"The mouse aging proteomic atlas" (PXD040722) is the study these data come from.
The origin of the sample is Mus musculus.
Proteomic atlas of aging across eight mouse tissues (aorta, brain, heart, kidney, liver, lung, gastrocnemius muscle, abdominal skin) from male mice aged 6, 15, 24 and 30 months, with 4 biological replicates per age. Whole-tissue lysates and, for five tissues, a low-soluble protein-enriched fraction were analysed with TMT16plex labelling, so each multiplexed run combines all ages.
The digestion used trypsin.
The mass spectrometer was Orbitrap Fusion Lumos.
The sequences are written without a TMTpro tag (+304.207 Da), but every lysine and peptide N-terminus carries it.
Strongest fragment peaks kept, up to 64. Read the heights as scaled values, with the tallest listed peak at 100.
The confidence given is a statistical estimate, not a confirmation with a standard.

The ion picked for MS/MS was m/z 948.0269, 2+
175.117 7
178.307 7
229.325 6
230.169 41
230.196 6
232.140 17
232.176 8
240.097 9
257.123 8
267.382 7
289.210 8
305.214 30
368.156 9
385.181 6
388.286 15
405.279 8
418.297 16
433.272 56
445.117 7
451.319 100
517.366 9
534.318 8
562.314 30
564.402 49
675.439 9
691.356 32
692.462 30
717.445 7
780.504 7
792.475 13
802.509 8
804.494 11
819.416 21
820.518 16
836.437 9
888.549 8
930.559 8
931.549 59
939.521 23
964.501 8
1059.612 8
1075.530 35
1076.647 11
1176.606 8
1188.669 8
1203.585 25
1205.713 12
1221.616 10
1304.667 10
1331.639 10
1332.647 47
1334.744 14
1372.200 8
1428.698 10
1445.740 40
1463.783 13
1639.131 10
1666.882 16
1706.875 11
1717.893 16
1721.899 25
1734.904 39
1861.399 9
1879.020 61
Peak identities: y1 (451.319), y5-NH3 (931.549), b1 (433.272), y2 (564.402), y9-NH3 (1445.740), b6 (1075.530), b3 (691.356), b2 (562.314), y3 (692.462), intact tag (305.214), b7 (1203.585), prec-NH3++ (939.521), b4 (819.416), y4 (820.518), b8 (1331.639), y3-NH3 (675.439), a1 (405.279), a2 (534.318), internal-QQ (257.123), y6-NH3 (1059.612), y4-H2O (802.509), internal-QQQ (385.181)
Proposed peptide: QEEQQQQQLK 0.99
PTMs: only the fixed ones; Calculated monoisotopic mass: 1894.0405 Da; Matched intensity: 51%; Bonds covered: 8 of 9; Measured neutral mass: 1894.039 Da; Residues whose order the peaks leave open: none